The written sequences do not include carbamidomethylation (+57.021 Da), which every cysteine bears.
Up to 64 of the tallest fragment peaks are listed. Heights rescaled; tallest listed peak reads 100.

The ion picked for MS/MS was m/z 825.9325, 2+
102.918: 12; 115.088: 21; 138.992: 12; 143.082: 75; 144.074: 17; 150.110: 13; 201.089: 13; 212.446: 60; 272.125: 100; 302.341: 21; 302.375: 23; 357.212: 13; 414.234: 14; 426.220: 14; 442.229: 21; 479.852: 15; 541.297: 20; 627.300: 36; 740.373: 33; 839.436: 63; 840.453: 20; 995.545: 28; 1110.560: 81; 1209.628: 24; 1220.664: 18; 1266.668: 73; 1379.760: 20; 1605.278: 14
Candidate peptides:
- AAEIGVS[Formyl]GVVLSNHGGR (confidence 90%)
Mods: formylation on S7; Monoisotopic mass: 1649.8485 Da; Precursor error: +1.2 ppm; Bond coverage: 10 of 16; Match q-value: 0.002; Precursor neutral mass: 1649.850 Da
Matched peaks: y4 426.22; y6 627.30; y7 740.37; y8 839.44; y10 995.55; y11 1110.56; y12 1209.63; y13 1266.67; y14 1379.76; b2 143.08; b3 272.13; b5 442.23; b6 541.30; a2 115.09; a5 414.23; internal-AE 201.09

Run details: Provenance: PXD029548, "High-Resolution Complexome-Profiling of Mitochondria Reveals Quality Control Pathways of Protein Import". Derived from Saccharomyces cerevisiae. Mitochondria (1 mg) isolated by differential centrifugation, solubilised in 1% digitonin, separated by blue native gradient PAGE, cryo-sliced (300 µm); slices digested and analysed by LC-MS/MS on an Orbitrap Exploris 480. Proteins were subjected to digestion with trypsin. The measurements were made on Orbitrap Exploris 480.